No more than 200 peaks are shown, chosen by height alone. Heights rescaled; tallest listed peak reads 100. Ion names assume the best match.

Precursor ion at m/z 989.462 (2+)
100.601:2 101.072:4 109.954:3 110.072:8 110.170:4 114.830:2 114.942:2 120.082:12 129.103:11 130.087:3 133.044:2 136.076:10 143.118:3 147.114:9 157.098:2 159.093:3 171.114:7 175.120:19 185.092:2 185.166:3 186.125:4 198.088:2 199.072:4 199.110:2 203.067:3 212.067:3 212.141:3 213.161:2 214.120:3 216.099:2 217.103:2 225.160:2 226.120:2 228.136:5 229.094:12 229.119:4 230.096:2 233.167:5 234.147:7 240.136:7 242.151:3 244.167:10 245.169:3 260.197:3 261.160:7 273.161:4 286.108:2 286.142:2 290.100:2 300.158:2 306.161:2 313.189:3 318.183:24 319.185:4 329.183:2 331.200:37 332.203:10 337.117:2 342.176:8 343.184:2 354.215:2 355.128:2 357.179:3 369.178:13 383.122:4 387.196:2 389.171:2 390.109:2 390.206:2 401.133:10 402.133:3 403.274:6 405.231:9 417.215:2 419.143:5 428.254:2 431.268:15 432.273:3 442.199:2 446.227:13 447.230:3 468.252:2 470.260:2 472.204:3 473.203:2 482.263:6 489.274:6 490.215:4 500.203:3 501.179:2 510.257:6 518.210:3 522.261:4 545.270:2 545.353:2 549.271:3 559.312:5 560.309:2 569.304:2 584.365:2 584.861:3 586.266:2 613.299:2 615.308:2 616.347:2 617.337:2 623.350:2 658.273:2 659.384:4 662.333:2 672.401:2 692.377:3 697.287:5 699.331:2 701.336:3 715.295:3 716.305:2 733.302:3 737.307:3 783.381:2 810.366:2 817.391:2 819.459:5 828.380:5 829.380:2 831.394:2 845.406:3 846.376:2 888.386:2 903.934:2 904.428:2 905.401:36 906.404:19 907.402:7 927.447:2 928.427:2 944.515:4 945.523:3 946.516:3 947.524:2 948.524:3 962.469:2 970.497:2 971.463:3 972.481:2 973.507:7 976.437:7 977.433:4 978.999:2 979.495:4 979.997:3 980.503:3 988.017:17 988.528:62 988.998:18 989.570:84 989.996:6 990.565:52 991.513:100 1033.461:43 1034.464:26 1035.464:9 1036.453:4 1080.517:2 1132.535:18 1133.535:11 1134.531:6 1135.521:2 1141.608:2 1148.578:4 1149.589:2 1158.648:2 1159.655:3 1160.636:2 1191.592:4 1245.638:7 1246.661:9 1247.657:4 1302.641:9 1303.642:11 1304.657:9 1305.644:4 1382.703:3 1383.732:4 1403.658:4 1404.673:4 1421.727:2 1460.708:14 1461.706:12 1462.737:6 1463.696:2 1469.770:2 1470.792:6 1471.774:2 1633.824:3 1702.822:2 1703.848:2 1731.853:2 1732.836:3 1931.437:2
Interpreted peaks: y1 +R = 175.12, y2 +M = 306.16, y3 +V = 405.23, y6 +C(+57.02)GD = 737.31, y8 +PA = 905.40, y9 +A = 976.44, y10 +G = 1033.46, y11 +V = 1132.54, y13 +GL = 1302.64, y15 +GT = 1460.71, b4 = 419.14, b5 +V = 518.21, b8 +GTG = 733.30, b9 +L = 846.38, y8-NH3 = 888.39, b2-H2O = 199.07, b3-H2O = 286.11, b4-H2O = 401.13, b5-H2O = 500.20, b7-H2O = 658.27, b8-H2O = 715.30, b9-H2O = 828.38, b10-H2O = 927.45, a5 = 490.22, internal GTG-H2O = 198.09, internal GTG = 216.10, internal GAP = 226.12, internal VGA = 228.14, internal APA = 240.14, internal SSD = 290.10, internal GTGL = 329.18, internal SSDV = 389.17, internal PAC(+57.02)GD = 501.18, immonium C(cam) = 133.04, b4-H2O isotope = 402.13, b9-H2O isotope = 829.38, y8 isotope = 906.40, y8 2nd isotope = 907.40, y9 isotope = 977.43, y10 isotope = 1034.46, y10 2nd isotope = 1035.46, y11 isotope = 1133.54, y11 2nd isotope = 1134.53, y13 isotope = 1303.64, y15 isotope = 1461.71
Plausible peptides:
  ESSDVGTGLVGAPAC(+57.02)GDVMR (0.99)
PTMs: carbamidomethylation on C15; Chemical formula: C79H132N24O31S2; Calculated monoisotopic mass: 1976.8932 Da; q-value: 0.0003; Taxon: Candida albicans; Residues whose order the peaks leave open: E1-D4, G6-T7, P13-A14, C15-D17

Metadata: Sample organism: Candida albicans. Experimental condition: material: isolated mitochondria; extract: FASP trypsin digest. The protease used was trypsin. MS2 spectra: HCD, acquired on LTQ Orbitrap Elite.